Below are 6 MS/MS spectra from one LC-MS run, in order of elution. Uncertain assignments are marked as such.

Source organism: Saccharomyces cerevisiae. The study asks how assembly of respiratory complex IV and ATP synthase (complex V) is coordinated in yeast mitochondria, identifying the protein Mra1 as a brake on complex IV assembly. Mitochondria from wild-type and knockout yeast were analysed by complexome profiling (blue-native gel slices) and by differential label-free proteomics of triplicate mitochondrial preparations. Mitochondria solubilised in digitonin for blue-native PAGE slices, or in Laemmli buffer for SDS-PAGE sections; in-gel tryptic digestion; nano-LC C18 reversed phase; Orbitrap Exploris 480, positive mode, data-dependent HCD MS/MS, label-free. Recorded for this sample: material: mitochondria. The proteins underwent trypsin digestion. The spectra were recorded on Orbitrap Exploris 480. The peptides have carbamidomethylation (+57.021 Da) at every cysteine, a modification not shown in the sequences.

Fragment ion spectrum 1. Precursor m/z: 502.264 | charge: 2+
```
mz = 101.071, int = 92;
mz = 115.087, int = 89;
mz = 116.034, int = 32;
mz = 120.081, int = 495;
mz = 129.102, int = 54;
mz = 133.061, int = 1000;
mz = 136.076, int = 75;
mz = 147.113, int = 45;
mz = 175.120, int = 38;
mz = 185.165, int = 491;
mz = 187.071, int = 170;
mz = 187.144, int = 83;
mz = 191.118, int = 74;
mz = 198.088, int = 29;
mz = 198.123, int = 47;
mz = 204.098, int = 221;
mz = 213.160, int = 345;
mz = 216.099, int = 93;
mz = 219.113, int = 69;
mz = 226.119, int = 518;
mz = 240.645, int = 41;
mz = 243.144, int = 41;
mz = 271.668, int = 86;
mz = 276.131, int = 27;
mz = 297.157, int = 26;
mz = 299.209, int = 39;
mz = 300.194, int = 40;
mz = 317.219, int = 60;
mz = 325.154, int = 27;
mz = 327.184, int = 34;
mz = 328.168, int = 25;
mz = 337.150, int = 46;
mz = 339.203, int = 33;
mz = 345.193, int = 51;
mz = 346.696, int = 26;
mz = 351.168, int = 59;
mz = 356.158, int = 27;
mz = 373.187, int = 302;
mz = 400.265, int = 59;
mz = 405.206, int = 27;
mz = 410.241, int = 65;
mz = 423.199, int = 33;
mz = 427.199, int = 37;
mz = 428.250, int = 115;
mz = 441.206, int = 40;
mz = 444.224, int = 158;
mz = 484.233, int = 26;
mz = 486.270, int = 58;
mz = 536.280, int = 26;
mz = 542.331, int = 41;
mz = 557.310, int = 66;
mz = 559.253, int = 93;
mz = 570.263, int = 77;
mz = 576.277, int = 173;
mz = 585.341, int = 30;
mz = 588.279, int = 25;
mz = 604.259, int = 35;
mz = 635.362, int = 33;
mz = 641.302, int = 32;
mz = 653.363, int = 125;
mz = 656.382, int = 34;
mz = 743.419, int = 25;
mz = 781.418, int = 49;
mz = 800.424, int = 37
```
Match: LVSQPQFAN, near certain, 99%
Fragment matches:
imm Q 101.071
y1-NH3 116.034
imm F 120.081
y1 133.061
a2 185.165
y2-NH3 187.071
internal FA-CO 191.118
internal SQ-H2O 198.088
internal QP-CO 198.123
y2 204.098
b2 213.160
internal SQ 216.099
internal FA 219.113
internal QP 226.119
b3 300.194
y3 351.168
internal PQF 373.187
b4-H2O 410.241
b4 428.250
internal SQPQ 441.206
internal PQFA 444.224
y5-NH3 559.253
y5 576.277
b6 653.363
b7 800.424

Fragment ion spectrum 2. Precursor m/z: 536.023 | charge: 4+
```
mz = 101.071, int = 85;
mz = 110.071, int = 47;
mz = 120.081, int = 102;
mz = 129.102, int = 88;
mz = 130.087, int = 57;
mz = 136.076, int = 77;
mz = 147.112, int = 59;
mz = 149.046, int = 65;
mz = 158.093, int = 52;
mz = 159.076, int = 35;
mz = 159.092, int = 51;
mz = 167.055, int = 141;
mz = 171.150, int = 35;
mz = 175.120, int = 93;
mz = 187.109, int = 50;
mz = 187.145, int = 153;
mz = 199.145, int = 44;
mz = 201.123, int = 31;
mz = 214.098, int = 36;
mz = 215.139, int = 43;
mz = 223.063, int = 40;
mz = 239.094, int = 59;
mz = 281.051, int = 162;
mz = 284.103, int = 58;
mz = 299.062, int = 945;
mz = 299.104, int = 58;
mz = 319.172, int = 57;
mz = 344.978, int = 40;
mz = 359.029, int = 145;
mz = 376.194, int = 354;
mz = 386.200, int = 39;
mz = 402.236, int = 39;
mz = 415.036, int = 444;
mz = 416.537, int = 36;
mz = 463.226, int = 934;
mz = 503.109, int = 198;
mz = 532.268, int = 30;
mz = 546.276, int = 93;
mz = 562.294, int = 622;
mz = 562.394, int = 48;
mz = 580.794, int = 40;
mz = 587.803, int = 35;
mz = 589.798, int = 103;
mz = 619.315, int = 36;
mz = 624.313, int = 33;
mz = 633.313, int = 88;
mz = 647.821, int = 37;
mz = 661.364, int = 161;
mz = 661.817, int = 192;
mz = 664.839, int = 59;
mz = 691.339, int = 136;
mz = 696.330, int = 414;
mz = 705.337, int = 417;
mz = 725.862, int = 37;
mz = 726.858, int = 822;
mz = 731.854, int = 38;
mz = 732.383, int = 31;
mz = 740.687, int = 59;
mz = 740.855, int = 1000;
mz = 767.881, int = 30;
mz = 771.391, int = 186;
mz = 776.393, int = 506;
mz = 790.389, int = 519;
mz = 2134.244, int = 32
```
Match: GRGGGGGGFR(me2)GFSSGSAVVSGGSR, toss-up, 45% / GR(me2)GGGGGGFRGFSSGSAVVSGGSR, long shot, 35%
Fragment matches (top candidate):
imm F 120.081
y1-NH3 158.093
internal SA 159.076
internal VV-CO 171.150
y1 175.120
internal VS 187.109
internal VV 199.145
y3 319.172
y4 376.194
y5 463.226
b12++ 546.276
y6 562.294
b13-H2O++ 580.794
b13++ 589.798
y21+++ 624.313
b14++ 633.313
y7 661.364
b15++ 661.817
b16-H2O++ 696.330
b16++ 705.337
b17-H2O++ 731.854
b17++ 740.855
b18++ 790.389

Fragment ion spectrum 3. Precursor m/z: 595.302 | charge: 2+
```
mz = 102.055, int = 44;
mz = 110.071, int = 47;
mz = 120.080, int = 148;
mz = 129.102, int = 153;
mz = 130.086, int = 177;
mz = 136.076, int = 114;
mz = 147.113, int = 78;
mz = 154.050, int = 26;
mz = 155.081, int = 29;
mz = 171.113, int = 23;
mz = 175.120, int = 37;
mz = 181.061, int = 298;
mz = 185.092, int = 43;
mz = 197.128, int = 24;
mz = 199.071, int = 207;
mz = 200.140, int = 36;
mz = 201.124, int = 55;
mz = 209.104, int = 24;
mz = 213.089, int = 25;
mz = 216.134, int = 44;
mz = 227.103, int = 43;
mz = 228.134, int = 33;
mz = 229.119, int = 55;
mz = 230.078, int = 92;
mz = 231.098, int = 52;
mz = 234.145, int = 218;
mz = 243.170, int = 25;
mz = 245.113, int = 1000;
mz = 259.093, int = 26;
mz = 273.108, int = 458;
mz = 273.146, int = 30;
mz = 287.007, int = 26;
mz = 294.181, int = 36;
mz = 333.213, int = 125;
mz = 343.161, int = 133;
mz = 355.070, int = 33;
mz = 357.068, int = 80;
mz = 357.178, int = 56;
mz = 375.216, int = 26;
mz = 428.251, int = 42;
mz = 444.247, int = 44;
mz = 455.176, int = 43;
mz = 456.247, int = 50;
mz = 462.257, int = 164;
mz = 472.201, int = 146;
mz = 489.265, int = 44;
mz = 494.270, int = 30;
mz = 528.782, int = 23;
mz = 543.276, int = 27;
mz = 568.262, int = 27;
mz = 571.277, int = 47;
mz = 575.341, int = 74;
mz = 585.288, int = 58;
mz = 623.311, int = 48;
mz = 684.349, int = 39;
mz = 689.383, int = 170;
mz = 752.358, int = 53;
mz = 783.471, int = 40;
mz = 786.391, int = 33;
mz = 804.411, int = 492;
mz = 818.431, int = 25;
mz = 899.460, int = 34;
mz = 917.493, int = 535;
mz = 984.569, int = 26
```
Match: unassigned

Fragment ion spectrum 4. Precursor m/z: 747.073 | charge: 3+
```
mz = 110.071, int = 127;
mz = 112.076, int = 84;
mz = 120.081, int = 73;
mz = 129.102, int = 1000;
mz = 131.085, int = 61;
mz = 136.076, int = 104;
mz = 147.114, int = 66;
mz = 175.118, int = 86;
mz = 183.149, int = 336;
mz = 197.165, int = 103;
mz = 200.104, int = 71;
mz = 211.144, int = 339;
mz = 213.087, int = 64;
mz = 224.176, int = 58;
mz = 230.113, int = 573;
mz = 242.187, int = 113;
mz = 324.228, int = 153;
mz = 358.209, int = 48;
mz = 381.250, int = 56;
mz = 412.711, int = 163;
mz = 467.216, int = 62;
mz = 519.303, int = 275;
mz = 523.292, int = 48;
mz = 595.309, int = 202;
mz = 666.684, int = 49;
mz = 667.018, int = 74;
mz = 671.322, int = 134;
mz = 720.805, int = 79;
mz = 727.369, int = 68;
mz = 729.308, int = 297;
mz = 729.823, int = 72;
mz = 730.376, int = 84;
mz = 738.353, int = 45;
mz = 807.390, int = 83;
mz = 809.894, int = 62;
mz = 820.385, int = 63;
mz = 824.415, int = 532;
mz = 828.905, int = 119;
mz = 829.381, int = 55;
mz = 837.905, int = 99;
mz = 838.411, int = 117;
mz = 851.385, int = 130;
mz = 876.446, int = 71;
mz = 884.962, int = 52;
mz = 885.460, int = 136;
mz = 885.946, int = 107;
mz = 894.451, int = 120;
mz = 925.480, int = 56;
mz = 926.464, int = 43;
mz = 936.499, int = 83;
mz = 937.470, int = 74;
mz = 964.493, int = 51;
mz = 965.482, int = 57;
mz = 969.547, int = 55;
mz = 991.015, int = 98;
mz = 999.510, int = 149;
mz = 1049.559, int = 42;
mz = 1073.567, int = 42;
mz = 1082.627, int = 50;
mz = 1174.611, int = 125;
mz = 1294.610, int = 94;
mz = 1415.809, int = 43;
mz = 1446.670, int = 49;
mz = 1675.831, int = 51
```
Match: no peptide assigned

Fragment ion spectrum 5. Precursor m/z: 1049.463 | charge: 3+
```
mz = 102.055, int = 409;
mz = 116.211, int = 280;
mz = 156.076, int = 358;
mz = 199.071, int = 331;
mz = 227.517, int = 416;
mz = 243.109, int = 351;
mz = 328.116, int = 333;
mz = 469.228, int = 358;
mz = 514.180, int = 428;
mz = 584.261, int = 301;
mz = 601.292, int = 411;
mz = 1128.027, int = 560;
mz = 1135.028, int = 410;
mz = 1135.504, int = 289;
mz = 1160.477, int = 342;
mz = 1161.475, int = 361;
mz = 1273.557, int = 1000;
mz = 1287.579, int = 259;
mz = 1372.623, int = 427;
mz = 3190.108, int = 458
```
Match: ETEEGESEPIEEDWLVLDDAEETKESH with an M+1 precursor, very likely, 90%
Fragment matches:
a1 102.055
y1 156.076
y2 243.109
internal EPIE 469.228
y5-NH3 584.261
y5 601.292
y19++ 1128.027
y10 1160.477
y10 iso1 1161.475
y11 1273.557
y12 1372.623

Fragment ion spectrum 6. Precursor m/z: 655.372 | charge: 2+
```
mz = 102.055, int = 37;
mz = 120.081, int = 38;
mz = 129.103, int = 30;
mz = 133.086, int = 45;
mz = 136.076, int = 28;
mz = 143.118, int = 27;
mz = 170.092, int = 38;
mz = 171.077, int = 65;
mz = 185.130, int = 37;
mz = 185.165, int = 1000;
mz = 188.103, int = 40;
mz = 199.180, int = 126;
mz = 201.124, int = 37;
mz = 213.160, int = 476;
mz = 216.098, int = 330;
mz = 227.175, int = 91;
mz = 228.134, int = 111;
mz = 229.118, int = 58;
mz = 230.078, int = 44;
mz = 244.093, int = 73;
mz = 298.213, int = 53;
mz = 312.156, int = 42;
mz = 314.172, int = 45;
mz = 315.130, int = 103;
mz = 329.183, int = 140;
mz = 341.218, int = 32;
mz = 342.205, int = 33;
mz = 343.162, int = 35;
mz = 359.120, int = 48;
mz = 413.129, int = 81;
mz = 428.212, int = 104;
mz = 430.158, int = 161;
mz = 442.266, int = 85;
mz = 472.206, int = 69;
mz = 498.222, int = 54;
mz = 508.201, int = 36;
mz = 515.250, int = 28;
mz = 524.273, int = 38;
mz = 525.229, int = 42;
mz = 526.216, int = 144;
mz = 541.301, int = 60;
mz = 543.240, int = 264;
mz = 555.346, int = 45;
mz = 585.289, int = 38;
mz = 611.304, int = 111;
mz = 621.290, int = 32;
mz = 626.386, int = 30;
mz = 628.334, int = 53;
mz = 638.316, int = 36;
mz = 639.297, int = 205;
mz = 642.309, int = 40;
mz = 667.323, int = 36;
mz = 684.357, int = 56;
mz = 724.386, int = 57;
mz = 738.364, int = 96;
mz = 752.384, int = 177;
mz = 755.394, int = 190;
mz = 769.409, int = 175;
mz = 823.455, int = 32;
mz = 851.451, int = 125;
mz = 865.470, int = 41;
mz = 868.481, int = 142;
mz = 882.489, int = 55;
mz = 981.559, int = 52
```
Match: LVLPYLDVDLK, carrying a sodium ion in place of a proton (+21.982 Da) at an undetermined site, long shot, 30%
Fragment matches:
y1-H2O 129.103
imm Y 136.076
a2 185.165
b2 213.160
y5 611.304
y6 724.386